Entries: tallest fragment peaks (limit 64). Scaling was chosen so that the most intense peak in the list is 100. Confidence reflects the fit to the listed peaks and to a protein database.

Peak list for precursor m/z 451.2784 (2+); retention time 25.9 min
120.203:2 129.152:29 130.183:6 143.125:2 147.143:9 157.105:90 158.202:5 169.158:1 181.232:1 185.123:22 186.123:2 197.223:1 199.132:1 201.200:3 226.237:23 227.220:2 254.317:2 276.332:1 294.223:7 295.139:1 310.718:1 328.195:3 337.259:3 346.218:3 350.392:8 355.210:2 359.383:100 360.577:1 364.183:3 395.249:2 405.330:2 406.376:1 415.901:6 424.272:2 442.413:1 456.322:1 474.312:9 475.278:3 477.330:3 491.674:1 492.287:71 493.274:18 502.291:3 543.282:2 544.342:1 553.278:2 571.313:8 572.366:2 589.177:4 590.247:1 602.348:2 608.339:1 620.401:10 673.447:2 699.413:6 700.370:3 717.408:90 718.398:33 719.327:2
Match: ALPKPTFK
Confidence: 0.60
Runners-up: something unlisted [0.40]
Measured neutral mass: 900.542 Da
Peak annotations:
* 492.287 = y(4)
* 699.413 = y(6)-H2O

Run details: The sample: run type: standard. For these spectra the fragmentation method was HCD. Sample: chemically synthesised peptides.